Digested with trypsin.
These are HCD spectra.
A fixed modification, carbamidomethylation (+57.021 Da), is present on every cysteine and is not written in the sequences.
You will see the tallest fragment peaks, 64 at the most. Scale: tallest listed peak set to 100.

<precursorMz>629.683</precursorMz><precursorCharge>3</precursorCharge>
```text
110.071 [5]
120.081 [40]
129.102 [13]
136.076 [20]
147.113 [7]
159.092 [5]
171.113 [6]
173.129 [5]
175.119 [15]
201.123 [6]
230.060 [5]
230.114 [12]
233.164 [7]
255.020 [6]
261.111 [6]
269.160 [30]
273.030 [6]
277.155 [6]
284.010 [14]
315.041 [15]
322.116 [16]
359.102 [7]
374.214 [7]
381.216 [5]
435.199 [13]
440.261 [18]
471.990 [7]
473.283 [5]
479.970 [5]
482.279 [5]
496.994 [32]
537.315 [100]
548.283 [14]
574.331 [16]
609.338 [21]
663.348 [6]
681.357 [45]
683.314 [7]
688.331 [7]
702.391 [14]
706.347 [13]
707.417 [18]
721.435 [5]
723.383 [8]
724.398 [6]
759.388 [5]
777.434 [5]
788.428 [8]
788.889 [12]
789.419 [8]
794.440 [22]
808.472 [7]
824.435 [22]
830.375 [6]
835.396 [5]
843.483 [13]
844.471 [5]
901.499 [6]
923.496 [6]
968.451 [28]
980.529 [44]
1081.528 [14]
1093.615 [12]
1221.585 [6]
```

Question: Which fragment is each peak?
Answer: 120.081 (immonium F), 129.102 (y1-H2O), 147.113 (y1), 201.123 (y2-NH3), 230.114 (b2), 381.216 (int(PPSV)), 609.338 (y5), 663.348 (b7-H2O), 681.357 (b7), 706.347 (y6-NH3), 723.383 (y6), 794.440 (b8), 824.435 (y7), 923.496 (y8), 980.529 (y9), 1093.615 (y10)

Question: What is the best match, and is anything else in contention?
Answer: TQAPPSVILGVTNPFFAK
Confidence in the match: 99%